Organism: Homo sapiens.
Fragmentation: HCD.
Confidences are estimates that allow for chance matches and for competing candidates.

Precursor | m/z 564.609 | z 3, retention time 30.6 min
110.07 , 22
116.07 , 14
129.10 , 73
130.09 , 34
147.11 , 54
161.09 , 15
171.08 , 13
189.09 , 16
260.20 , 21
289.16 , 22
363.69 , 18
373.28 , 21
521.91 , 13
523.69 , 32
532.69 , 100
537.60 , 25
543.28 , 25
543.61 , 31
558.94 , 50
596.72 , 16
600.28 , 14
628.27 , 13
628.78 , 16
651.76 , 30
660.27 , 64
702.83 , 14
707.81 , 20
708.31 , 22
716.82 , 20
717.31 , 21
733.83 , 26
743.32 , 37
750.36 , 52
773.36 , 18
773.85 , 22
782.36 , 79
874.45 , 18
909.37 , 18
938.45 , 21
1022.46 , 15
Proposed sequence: KPYNNHSEM[+15.9949]SDLLK (high, 90%)
PTMs: oxidation on M9; Chemical formula: C72H114N20O25S; Monoisotopic mass: 1690.7985 Da; Share of listed intensity explained: 67%; Organism: Homo sapiens; Measured neutral mass: 1690.805 Da
Explained peaks: 147.11 is y1, 260.20 is y2, 373.28 is y3, 938.45 is y8, 733.83 is y12++, 782.36 is y13++, 521.91 is y13+++, 660.27 is b11++, 716.82 is b12++, 773.36 is b13++, 129.10 is y1-H2O, 130.09 is y1-NH3, 874.45 is y8-CH4SO, 750.36 is y13-CH4SO++, 773.85 is y13-NH3++, 600.28 is b5-NH3, 651.76 is b11-NH3++, 707.81 is b12-H2O++, 708.31 is b12-NH3++, 543.28 is parent-CH4SO+++, 558.94 is parent-NH3+++, 110.07 is H immonium, 543.61 is parent-CH4SO+++ iso1, 717.31 is b12++ iso1